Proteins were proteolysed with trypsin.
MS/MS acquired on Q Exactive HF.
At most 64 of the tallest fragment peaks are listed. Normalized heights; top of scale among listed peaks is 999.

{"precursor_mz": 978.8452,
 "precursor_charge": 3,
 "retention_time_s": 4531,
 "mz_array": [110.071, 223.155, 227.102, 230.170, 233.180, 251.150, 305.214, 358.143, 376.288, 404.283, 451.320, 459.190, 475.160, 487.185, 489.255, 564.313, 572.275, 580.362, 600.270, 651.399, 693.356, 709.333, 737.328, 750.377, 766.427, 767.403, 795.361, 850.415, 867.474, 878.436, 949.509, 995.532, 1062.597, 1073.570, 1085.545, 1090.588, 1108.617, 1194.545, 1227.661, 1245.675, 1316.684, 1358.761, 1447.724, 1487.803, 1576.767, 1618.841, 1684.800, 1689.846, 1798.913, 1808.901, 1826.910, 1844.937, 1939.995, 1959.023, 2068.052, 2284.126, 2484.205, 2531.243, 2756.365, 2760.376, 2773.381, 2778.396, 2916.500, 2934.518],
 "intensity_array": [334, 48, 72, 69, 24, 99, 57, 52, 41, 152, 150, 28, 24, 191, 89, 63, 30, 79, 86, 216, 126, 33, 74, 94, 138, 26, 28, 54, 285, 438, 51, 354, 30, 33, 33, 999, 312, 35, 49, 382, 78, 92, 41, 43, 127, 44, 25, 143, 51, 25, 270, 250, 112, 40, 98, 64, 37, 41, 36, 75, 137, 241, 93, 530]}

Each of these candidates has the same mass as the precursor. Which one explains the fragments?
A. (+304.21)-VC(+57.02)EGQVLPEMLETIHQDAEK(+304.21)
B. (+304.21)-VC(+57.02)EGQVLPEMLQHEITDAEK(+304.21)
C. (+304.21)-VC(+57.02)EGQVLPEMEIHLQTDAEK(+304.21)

Answer: C
b and y ions that find a matching peak: 20 for A, 20 for B and 28 for C.

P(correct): 99%
Peak labels:
- 110.071: immonium H
- 223.155: internal IH-CO
- 227.102: internal PE
- 251.150: internal IH
- 305.214: whole tag
- 358.143: internal PEM
- 376.288: a1
- 404.283: b1
- 451.320: y1
- 475.160: internal C(+57.02)EGQ
- 487.185: internal PEME
- 564.313: b2
- 580.362: y2
- 600.270: internal PEMEI
- 651.399: y3
- 693.356: b3
- 737.328: internal PEMEIH
- 750.377: b4
- 766.427: y4
- 867.474: y5
- 878.436: b5
- 995.532: y6
- 1062.597: a7
- 1073.570: b7-NH3
- 1090.588: b7
- 1108.617: y7
- 1227.661: y8-H2O
- 1245.675: y8
- 1316.684: b9
- 1358.761: y9
- 1447.724: b10
- 1487.803: y10
- 1576.767: b11
- 1618.841: y11
- 1689.846: b12
- 1798.913: a13
- 1808.901: b13-H2O
- 1826.910: b13
- 1844.937: y13
- 1939.995: b14
- 2068.052: b15
- 2284.126: b17
- 2484.205: b19
- 2531.243: y19
- 2934.518: precursor